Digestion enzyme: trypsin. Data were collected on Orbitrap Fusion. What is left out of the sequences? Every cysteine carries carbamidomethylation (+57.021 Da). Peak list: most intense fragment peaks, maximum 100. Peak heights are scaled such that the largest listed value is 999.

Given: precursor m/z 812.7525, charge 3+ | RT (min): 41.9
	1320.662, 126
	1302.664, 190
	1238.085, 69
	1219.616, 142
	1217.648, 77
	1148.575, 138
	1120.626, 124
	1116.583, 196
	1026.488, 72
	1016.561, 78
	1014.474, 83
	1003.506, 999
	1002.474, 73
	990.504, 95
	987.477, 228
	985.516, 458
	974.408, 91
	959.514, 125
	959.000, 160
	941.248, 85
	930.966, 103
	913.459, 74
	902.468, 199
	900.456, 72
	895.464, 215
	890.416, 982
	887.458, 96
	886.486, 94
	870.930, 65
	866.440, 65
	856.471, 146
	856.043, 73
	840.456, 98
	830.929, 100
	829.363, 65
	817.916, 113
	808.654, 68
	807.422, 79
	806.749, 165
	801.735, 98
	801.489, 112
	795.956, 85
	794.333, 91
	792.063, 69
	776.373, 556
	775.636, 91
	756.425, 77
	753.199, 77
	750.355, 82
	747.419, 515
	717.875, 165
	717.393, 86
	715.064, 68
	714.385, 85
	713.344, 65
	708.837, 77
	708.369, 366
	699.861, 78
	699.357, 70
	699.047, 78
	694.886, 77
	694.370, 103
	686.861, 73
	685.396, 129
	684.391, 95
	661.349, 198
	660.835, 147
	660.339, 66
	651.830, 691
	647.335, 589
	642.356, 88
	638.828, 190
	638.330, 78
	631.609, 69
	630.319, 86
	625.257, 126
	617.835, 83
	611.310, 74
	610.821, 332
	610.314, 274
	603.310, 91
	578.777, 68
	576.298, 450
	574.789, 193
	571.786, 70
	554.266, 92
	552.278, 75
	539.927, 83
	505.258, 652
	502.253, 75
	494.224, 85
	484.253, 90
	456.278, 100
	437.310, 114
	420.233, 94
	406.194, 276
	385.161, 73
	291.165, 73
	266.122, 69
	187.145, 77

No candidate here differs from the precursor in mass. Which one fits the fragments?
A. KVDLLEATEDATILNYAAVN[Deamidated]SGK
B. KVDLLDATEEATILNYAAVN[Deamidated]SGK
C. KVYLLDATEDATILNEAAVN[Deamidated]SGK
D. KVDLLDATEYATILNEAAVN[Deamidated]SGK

D fits best.

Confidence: almost certain
Annotation:
y3: 291.165
y4: 406.194
b8-NH3++: 420.233
b4: 456.278
b9-H2O++: 484.253
y10++: 502.253
y5: 505.258
b10++: 574.789
y6: 576.298
b11++: 610.314
b11++ M+1: 610.821
y7: 647.335
b12-H2O++: 651.830
b12++: 660.835
b6: 684.391
b13-H2O++: 708.369
y8: 776.373
parent-H2O+++: 806.749
b15++: 830.929
b8: 856.471
y9: 890.416
b16++: 895.464
b17++: 930.966
b9: 985.516
y10: 1003.506
y11: 1116.583
b10: 1148.575
y12: 1217.648
b11: 1219.616
b12-H2O: 1302.664
b12: 1320.662